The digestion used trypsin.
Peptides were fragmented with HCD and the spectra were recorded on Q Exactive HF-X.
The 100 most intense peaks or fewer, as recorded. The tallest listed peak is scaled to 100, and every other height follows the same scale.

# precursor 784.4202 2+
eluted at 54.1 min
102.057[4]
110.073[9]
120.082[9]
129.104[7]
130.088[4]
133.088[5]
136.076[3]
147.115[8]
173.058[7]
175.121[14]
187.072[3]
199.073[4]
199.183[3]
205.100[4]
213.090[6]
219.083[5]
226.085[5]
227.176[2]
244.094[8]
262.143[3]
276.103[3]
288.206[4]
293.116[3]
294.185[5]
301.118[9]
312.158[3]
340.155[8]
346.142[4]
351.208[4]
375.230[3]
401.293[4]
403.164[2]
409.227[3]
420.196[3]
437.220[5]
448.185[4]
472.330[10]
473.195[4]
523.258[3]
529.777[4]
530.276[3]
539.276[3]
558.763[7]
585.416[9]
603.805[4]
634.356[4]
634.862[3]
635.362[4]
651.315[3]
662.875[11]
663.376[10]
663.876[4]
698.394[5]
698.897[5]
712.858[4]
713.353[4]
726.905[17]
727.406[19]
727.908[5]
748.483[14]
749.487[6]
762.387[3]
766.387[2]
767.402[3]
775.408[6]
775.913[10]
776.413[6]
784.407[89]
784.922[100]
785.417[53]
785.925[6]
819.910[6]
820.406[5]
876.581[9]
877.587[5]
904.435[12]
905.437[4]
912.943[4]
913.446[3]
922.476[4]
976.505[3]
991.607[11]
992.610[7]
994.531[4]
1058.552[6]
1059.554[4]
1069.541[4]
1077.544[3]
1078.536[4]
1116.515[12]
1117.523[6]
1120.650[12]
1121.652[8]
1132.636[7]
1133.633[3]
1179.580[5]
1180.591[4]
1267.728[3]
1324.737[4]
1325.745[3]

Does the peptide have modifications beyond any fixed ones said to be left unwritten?
No, there is none to report.

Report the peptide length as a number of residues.
Number of residues: 14.

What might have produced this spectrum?
DGAGFEDKYIALLR
Match probability: 0.99

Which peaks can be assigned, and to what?
102.057: imm. E
120.082: imm. F
136.076: imm. Y
173.058: b2
175.121: y1
226.085: b3-18
244.094: b3
288.206: y2
301.118: b4
401.293: y3
420.196: a5
448.185: b5
472.330: y4
585.416: y5
662.875: y11(2+)
663.376: y11(2+) 13C
663.876: y11(2+) 13C2
698.394: y12(2+)
698.897: y12(2+) 13C
726.905: y13(2+)
727.406: y13(2+) 13C
727.908: y13(2+) 13C2
748.483: y6
749.487: y6 13C
775.408: p-18(2+)
775.913: p-17(2+)
776.413: p-17(2+) 13C
876.581: y7
877.587: y7 13C
991.607: y8
992.610: y8 13C
1120.650: y9
1121.652: y9 13C
1267.728: y10
1324.737: y11
1325.745: y11 13C

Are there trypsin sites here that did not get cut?
Missed sites: 1, after K8.

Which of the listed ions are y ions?
y1, y2, y3, y4, y5, y6, y7, y8, y9, y10, y11, y12 and y13.

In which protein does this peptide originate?
M3 family oligoendopeptidase (KII88_02230, A0AB35FXK4, Leuconostoc gelidum), residues 539 to 552 (shared; other genes: 1).

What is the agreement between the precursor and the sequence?
m/z calculated: 784.4094. Resulting error: +13.8 ppm.